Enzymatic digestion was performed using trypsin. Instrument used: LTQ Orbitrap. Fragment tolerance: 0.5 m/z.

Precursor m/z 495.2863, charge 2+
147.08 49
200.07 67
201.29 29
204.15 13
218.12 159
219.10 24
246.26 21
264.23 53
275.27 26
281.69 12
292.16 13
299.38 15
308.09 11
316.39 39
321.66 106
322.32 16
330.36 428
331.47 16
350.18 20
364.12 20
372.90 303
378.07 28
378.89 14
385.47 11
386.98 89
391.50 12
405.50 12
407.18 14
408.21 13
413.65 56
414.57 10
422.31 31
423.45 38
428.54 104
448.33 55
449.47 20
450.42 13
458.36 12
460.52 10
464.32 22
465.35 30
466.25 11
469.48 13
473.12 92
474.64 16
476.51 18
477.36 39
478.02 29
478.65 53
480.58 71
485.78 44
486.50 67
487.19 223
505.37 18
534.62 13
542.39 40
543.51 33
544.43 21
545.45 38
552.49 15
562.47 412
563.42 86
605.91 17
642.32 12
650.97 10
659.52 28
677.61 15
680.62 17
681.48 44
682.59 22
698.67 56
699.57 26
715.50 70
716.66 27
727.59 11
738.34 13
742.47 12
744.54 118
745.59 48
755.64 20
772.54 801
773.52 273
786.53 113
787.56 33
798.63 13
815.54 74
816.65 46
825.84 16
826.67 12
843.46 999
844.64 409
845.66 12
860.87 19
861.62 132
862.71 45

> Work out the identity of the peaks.
218.12	y2
428.54	y4
542.39	y5
698.67	y6
448.33	b3
562.47	b4
659.52	b5
330.36	b5^2
772.54	b6
386.98	b6^2
843.46	b7
681.48	y6-NH3
545.45	b4-NH3
264.23	a2
744.54	a6
449.47	b3 13C
563.42	b4 13C
682.59	y6-NH3 13C
699.57	y6 13C
773.52	b6 13C
844.64	b7 13C

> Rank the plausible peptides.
{"[Carbamidomethyl]-SFRNPLAK": "probable"}

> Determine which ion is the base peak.
What appears at m/z 843.46 is b7, namely the first 7 residues (SFRNPLA), charge 1+.

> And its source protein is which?
Alpha-enolase (Eno1, P17182), residues 427 to 434.

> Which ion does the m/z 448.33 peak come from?
m/z: 448.33 | Ion: b3 | Description: the first 3 residues (SFR), charge 1+